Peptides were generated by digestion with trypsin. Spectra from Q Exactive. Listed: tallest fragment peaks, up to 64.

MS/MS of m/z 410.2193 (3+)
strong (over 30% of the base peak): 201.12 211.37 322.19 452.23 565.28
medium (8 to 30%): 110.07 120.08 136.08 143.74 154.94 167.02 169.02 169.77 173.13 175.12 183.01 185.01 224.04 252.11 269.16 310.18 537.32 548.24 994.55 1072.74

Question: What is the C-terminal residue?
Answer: Arginine, symbol R.

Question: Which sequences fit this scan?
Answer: VTHNLVNEFR
How sure: 99%

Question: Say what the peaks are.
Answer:
110.07 immonium H
120.08 immonium F
173.13 a2
175.12 y1
201.12 b2
252.11 int. HN
322.19 y2
452.23 b4
548.24 y4-NH3
565.28 y4

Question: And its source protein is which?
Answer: Transcriptional regulatory protein DegU (degU, P13800), residues 131 to 140.